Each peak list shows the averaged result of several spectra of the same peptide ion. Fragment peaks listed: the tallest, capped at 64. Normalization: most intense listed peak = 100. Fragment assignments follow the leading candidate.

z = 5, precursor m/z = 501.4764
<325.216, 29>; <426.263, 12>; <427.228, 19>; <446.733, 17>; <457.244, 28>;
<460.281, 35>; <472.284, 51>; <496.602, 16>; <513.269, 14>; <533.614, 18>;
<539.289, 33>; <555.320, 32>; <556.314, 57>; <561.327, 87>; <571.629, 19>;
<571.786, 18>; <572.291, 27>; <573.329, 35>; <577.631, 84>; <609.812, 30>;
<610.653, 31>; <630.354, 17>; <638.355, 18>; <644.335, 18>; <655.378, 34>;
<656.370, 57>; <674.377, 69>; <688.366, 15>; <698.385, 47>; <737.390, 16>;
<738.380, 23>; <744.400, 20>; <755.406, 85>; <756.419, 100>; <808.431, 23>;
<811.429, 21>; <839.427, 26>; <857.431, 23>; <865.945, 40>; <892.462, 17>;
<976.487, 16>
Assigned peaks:
  756.419 b7-NH3
  561.327 y5
  755.406 y7
  577.631 y15(3+)
  674.377 b6
  656.370 b6-H2O
  472.284 b4
  698.385 y6
  865.945 y15(2+)
  460.281 y4
  573.329 b5
  539.289 y14(3+)
  555.320 b5-H2O
  610.653 y16(3+)
  609.812 y11(2+)
  325.216 b3
  857.431 y15-NH3(2+)
  738.380 y7-NH3
  808.431 y14(2+)
  744.400 y13(2+)
  644.335 y17(3+)
  446.733 y8(2+)
  892.462 y8
  496.602 y13(3+)
  737.390 y7-H2O
  976.487 y9-NH3
  513.269 int DQLR
Ranking:
* KPVFTTVDQLRPQTHGHTLTAR: 0.99
PTMs: none
Formula: C110H179N35O32
Calculated monoisotopic mass: 2502.3455 Da

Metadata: Species: Zea mays. Ion dissociation was performed by CID.